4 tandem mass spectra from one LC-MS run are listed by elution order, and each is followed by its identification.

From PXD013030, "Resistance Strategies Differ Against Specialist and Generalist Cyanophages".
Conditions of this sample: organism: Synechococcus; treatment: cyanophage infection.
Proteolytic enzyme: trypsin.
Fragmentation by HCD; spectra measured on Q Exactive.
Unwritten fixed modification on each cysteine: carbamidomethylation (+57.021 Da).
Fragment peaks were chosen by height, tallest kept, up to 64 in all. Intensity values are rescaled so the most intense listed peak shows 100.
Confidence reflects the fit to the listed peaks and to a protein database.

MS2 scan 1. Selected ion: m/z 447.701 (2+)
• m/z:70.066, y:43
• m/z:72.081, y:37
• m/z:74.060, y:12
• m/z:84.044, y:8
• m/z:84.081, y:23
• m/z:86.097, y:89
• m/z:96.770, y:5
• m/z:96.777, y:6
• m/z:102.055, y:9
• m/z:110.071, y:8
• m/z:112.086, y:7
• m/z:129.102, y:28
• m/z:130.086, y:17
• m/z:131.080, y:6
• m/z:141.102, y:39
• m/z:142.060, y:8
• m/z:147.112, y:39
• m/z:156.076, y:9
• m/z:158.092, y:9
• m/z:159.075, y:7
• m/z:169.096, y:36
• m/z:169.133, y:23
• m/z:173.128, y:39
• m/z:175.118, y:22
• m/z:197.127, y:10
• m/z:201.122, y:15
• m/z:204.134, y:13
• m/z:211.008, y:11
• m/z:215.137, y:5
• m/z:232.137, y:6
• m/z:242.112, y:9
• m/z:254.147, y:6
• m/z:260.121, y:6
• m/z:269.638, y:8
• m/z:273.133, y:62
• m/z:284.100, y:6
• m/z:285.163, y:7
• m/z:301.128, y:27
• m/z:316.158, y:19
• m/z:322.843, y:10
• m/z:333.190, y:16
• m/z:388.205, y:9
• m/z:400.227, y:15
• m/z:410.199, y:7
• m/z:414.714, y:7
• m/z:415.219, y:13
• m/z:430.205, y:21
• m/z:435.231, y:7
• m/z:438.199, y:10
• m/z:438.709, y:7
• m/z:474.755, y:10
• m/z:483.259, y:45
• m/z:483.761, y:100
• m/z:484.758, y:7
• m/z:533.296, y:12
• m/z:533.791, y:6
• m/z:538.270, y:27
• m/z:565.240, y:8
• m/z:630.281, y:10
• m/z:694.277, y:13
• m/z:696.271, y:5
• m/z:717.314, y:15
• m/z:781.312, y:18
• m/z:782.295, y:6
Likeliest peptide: LSENEM[Oxidation]R 98%
Molecular formula: C34H59N11O15S
Order taken from the database: N4-M6
Assigned peaks:
• m/z:70.066, y:43, id:unknown
• m/z:72.081, y:37, id:unknown
• m/z:74.060, y:12, id:unknown
• m/z:84.044, y:8, id:Imm-E-H2O
• m/z:84.081, y:23, id:unknown
• m/z:86.097, y:89, id:Imm-L/I
• m/z:96.770, y:5, id:unknown
• m/z:96.777, y:6, id:unknown
• m/z:102.055, y:9, id:Imm-E
• m/z:110.071, y:8, id:unknown
• m/z:112.086, y:7, id:Imm-R-NH3
• m/z:129.102, y:28, id:unknown
• m/z:130.086, y:17, id:unknown
• m/z:131.080, y:6, id:unknown
• m/z:141.102, y:39, id:unknown
• m/z:142.060, y:8, id:unknown
• m/z:147.112, y:39, id:unknown
• m/z:156.076, y:9, id:unknown
• m/z:158.092, y:9, id:y1-NH3
• m/z:159.075, y:7, id:unknown
• m/z:169.096, y:36, id:unknown
• m/z:169.133, y:23, id:unknown
• m/z:173.128, y:39, id:a2
• m/z:175.118, y:22, id:y1
• m/z:197.127, y:10, id:unknown
• m/z:201.122, y:15, id:b2
• m/z:204.134, y:13, id:unknown
• m/z:211.008, y:11, id:unknown
• m/z:215.137, y:5, id:unknown
• m/z:232.137, y:6, id:unknown
• m/z:242.112, y:9, id:unknown
• m/z:254.147, y:6, id:unknown
• m/z:260.121, y:6, id:unknown
• m/z:269.638, y:8, id:unknown
• m/z:273.133, y:62, id:unknown
• m/z:284.100, y:6, id:unknown
• m/z:285.163, y:7, id:unknown
• m/z:301.128, y:27, id:unknown
• m/z:316.158, y:19, id:unknown
• m/z:322.843, y:10, id:unknown
• m/z:333.190, y:16, id:unknown
• m/z:388.205, y:9, id:unknown
• m/z:400.227, y:15, id:unknown
• m/z:410.199, y:7, id:unknown
• m/z:414.714, y:7, id:unknown
• m/z:415.219, y:13, id:unknown
• m/z:430.205, y:21, id:unknown
• m/z:435.231, y:7, id:unknown
• m/z:438.199, y:10, id:unknown
• m/z:438.709, y:7, id:unknown
• m/z:474.755, y:10, id:unknown
• m/z:483.259, y:45, id:unknown
• m/z:483.761, y:100, id:unknown
• m/z:484.758, y:7, id:unknown
• m/z:533.296, y:12, id:unknown
• m/z:533.791, y:6, id:unknown
• m/z:538.270, y:27, id:unknown
• m/z:565.240, y:8, id:y4
• m/z:630.281, y:10, id:y5-CH4SO
• m/z:694.277, y:13, id:y5
• m/z:696.271, y:5, id:unknown
• m/z:717.314, y:15, id:y6-CH4SO
• m/z:781.312, y:18, id:y6
• m/z:782.295, y:6, id:unknown

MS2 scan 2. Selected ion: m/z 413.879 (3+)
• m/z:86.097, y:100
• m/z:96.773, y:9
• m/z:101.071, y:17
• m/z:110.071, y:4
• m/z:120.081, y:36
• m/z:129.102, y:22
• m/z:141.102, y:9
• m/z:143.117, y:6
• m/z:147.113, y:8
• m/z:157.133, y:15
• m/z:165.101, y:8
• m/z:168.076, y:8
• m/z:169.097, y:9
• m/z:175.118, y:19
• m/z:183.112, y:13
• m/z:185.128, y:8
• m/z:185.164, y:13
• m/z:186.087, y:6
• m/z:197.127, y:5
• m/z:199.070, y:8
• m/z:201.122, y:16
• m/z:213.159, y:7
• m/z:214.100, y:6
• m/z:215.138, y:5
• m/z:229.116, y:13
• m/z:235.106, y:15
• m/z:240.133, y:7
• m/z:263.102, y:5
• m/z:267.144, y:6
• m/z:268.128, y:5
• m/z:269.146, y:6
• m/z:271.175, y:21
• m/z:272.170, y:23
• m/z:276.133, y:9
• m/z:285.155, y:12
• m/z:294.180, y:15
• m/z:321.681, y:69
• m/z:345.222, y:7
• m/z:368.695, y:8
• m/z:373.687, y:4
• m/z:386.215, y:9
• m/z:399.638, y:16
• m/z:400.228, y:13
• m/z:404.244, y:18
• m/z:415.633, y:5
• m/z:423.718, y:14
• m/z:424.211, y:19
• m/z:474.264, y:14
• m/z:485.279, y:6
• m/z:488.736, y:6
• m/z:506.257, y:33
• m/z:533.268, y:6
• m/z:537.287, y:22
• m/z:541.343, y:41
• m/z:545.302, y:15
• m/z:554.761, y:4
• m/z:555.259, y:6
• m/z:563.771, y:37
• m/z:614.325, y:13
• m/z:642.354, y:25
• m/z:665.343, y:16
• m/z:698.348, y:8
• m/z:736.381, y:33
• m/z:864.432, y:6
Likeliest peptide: LDFQAQHQPR 99%
Molecular formula: C54H82N18O16
Order taken from the database: none
Assigned peaks:
• m/z:86.097, y:100, id:Imm-L/I
• m/z:96.773, y:9, id:unknown
• m/z:101.071, y:17, id:Imm-Q
• m/z:110.071, y:4, id:Imm-H
• m/z:120.081, y:36, id:Imm-F
• m/z:129.102, y:22, id:unknown
• m/z:141.102, y:9, id:unknown
• m/z:143.117, y:6, id:unknown
• m/z:147.113, y:8, id:unknown
• m/z:157.133, y:15, id:unknown
• m/z:165.101, y:8, id:unknown
• m/z:168.076, y:8, id:unknown
• m/z:169.097, y:9, id:unknown
• m/z:175.118, y:19, id:y1
• m/z:183.112, y:13, id:unknown
• m/z:185.128, y:8, id:unknown
• m/z:185.164, y:13, id:unknown
• m/z:186.087, y:6, id:unknown
• m/z:197.127, y:5, id:unknown
• m/z:199.070, y:8, id:unknown
• m/z:201.122, y:16, id:a2
• m/z:213.159, y:7, id:unknown
• m/z:214.100, y:6, id:unknown
• m/z:215.138, y:5, id:unknown
• m/z:229.116, y:13, id:b2
• m/z:235.106, y:15, id:internal DF-CO
• m/z:240.133, y:7, id:unknown
• m/z:263.102, y:5, id:internal DF
• m/z:267.144, y:6, id:unknown
• m/z:268.128, y:5, id:unknown
• m/z:269.146, y:6, id:y4++
• m/z:271.175, y:21, id:unknown
• m/z:272.170, y:23, id:y2
• m/z:276.133, y:9, id:internal FQ
• m/z:285.155, y:12, id:unknown
• m/z:294.180, y:15, id:unknown
• m/z:321.681, y:69, id:unknown
• m/z:345.222, y:7, id:unknown
• m/z:368.695, y:8, id:y6++
• m/z:373.687, y:4, id:unknown
• m/z:386.215, y:9, id:unknown
• m/z:399.638, y:16, id:unknown
• m/z:400.228, y:13, id:y3
• m/z:404.244, y:18, id:unknown
• m/z:415.633, y:5, id:unknown
• m/z:423.718, y:14, id:unknown
• m/z:424.211, y:19, id:y7-NH3++
• m/z:474.264, y:14, id:unknown
• m/z:485.279, y:6, id:unknown
• m/z:488.736, y:6, id:unknown
• m/z:506.257, y:33, id:y8++
• m/z:533.268, y:6, id:unknown
• m/z:537.287, y:22, id:y4
• m/z:541.343, y:41, id:unknown
• m/z:545.302, y:15, id:unknown
• m/z:554.761, y:4, id:y9-H2O++
• m/z:555.259, y:6, id:y9-NH3++
• m/z:563.771, y:37, id:y9++
• m/z:614.325, y:13, id:unknown
• m/z:642.354, y:25, id:unknown
• m/z:665.343, y:16, id:y5
• m/z:698.348, y:8, id:unknown
• m/z:736.381, y:33, id:y6
• m/z:864.432, y:6, id:y7

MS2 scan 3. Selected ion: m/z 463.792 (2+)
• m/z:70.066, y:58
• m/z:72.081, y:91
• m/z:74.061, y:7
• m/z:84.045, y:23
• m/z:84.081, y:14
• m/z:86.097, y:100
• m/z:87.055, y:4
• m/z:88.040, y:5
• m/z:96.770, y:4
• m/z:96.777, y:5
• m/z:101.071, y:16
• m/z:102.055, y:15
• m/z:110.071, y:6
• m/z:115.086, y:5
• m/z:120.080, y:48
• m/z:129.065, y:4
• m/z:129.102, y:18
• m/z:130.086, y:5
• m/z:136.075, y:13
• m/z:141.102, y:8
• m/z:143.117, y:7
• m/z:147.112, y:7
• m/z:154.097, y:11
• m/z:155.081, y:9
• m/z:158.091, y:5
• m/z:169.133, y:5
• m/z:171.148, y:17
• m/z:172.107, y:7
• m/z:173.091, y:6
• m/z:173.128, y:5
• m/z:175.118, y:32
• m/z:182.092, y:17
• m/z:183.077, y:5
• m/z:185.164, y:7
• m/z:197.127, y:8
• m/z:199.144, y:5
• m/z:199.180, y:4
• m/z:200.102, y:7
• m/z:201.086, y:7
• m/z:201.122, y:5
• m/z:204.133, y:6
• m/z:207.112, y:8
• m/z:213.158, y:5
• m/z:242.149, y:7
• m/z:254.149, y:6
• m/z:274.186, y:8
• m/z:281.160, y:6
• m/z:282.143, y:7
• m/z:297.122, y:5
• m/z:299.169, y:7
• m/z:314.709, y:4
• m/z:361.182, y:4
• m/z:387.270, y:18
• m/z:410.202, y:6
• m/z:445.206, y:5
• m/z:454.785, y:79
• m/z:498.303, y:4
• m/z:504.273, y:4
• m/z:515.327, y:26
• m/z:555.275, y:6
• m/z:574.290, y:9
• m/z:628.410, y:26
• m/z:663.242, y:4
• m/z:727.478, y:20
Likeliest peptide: QAVLQLVR 99%
Molecular formula: C41H75N13O11
Order taken from the database: Q1-A2
Assigned peaks:
• m/z:70.066, y:58, id:unknown
• m/z:72.081, y:91, id:Imm-V
• m/z:74.061, y:7, id:unknown
• m/z:84.045, y:23, id:Imm-Q-NH3
• m/z:84.081, y:14, id:unknown
• m/z:86.097, y:100, id:Imm-L/I
• m/z:87.055, y:4, id:unknown
• m/z:88.040, y:5, id:unknown
• m/z:96.770, y:4, id:unknown
• m/z:96.777, y:5, id:unknown
• m/z:101.071, y:16, id:a1
• m/z:102.055, y:15, id:unknown
• m/z:110.071, y:6, id:unknown
• m/z:115.086, y:5, id:unknown
• m/z:120.080, y:48, id:unknown
• m/z:129.065, y:4, id:unknown
• m/z:129.102, y:18, id:unknown
• m/z:130.086, y:5, id:unknown
• m/z:136.075, y:13, id:unknown
• m/z:141.102, y:8, id:unknown
• m/z:143.117, y:7, id:unknown
• m/z:147.112, y:7, id:unknown
• m/z:154.097, y:11, id:unknown
• m/z:155.081, y:9, id:unknown
• m/z:158.091, y:5, id:y1-NH3
• m/z:169.133, y:5, id:unknown
• m/z:171.148, y:17, id:unknown
• m/z:172.107, y:7, id:a2
• m/z:173.091, y:6, id:unknown
• m/z:173.128, y:5, id:unknown
• m/z:175.118, y:32, id:y1
• m/z:182.092, y:17, id:b2-H2O
• m/z:183.077, y:5, id:b2-NH3
• m/z:185.164, y:7, id:internal VL-CO
• m/z:197.127, y:8, id:unknown
• m/z:199.144, y:5, id:unknown
• m/z:199.180, y:4, id:unknown
• m/z:200.102, y:7, id:b2
• m/z:201.086, y:7, id:unknown
• m/z:201.122, y:5, id:unknown
• m/z:204.133, y:6, id:unknown
• m/z:207.112, y:8, id:unknown
• m/z:213.158, y:5, id:internal VL
• m/z:242.149, y:7, id:internal LQ
• m/z:254.149, y:6, id:unknown
• m/z:274.186, y:8, id:y2
• m/z:281.160, y:6, id:b3-H2O
• m/z:282.143, y:7, id:b3-NH3
• m/z:297.122, y:5, id:unknown
• m/z:299.169, y:7, id:b3
• m/z:314.709, y:4, id:y5++
• m/z:361.182, y:4, id:unknown
• m/z:387.270, y:18, id:y3
• m/z:410.202, y:6, id:unknown
• m/z:445.206, y:5, id:unknown
• m/z:454.785, y:79, id:precursor-H2O++
• m/z:498.303, y:4, id:y4-NH3
• m/z:504.273, y:4, id:unknown
• m/z:515.327, y:26, id:y4
• m/z:555.275, y:6, id:unknown
• m/z:574.290, y:9, id:unknown
• m/z:628.410, y:26, id:y5
• m/z:663.242, y:4, id:unknown
• m/z:727.478, y:20, id:y6

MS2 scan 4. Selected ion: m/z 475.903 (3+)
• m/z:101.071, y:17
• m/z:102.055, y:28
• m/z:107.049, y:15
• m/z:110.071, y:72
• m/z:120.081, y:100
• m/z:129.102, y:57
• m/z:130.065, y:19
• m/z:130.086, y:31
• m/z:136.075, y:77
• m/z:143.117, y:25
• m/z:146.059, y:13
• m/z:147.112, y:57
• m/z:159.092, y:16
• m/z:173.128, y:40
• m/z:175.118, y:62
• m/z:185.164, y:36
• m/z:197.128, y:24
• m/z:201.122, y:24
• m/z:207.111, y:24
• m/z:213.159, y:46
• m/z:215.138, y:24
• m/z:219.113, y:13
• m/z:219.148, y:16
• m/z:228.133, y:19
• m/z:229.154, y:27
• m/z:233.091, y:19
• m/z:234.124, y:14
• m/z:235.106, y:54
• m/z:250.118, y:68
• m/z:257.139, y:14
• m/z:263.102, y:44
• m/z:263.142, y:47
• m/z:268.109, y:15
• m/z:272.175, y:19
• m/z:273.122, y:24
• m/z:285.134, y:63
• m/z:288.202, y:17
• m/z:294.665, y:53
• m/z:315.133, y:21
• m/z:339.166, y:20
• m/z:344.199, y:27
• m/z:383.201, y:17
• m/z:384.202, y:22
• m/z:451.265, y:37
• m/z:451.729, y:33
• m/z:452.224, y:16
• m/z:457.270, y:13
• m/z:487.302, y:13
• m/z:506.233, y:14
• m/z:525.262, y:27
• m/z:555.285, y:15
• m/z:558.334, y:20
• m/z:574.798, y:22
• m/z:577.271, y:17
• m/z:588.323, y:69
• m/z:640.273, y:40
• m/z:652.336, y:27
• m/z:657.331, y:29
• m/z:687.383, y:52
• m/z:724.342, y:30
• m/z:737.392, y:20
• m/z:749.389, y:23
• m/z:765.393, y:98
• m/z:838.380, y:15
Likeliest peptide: NYVFHPYQMVK 99%
Molecular formula: C68H96N16O16S
Order taken from the database: N1-Y2, P6-V10
Assigned peaks:
• m/z:101.071, y:17, id:Imm-Q
• m/z:102.055, y:28, id:unknown
• m/z:107.049, y:15, id:unknown
• m/z:110.071, y:72, id:Imm-H
• m/z:120.081, y:100, id:Imm-F
• m/z:129.102, y:57, id:y1-H2O
• m/z:130.065, y:19, id:unknown
• m/z:130.086, y:31, id:y1-NH3
• m/z:136.075, y:77, id:Imm-Y
• m/z:143.117, y:25, id:unknown
• m/z:146.059, y:13, id:unknown
• m/z:147.112, y:57, id:y1
• m/z:159.092, y:16, id:unknown
• m/z:173.128, y:40, id:unknown
• m/z:175.118, y:62, id:unknown
• m/z:185.164, y:36, id:unknown
• m/z:197.128, y:24, id:unknown
• m/z:201.122, y:24, id:unknown
• m/z:207.111, y:24, id:unknown
• m/z:213.159, y:46, id:unknown
• m/z:215.138, y:24, id:unknown
• m/z:219.113, y:13, id:unknown
• m/z:219.148, y:16, id:unknown
• m/z:228.133, y:19, id:unknown
• m/z:229.154, y:27, id:y2-NH3
• m/z:233.091, y:19, id:unknown
• m/z:234.124, y:14, id:unknown
• m/z:235.106, y:54, id:unknown
• m/z:250.118, y:68, id:a2
• m/z:257.139, y:14, id:unknown
• m/z:263.102, y:44, id:unknown
• m/z:263.142, y:47, id:unknown
• m/z:268.109, y:15, id:unknown
• m/z:272.175, y:19, id:unknown
• m/z:273.122, y:24, id:unknown
• m/z:285.134, y:63, id:unknown
• m/z:288.202, y:17, id:unknown
• m/z:294.665, y:53, id:unknown
• m/z:315.133, y:21, id:unknown
• m/z:339.166, y:20, id:unknown
• m/z:344.199, y:27, id:unknown
• m/z:383.201, y:17, id:y6++
• m/z:384.202, y:22, id:internal VFH
• m/z:451.265, y:37, id:unknown
• m/z:451.729, y:33, id:y7++
• m/z:452.224, y:16, id:unknown
• m/z:457.270, y:13, id:unknown
• m/z:487.302, y:13, id:unknown
• m/z:506.233, y:14, id:b4-H2O
• m/z:525.262, y:27, id:y8++
• m/z:555.285, y:15, id:unknown
• m/z:558.334, y:20, id:unknown
• m/z:574.798, y:22, id:y9++
• m/z:577.271, y:17, id:unknown
• m/z:588.323, y:69, id:unknown
• m/z:640.273, y:40, id:unknown
• m/z:652.336, y:27, id:unknown
• m/z:657.331, y:29, id:unknown
• m/z:687.383, y:52, id:unknown
• m/z:724.342, y:30, id:unknown
• m/z:737.392, y:20, id:unknown
• m/z:749.389, y:23, id:unknown
• m/z:765.393, y:98, id:y6
• m/z:838.380, y:15, id:unknown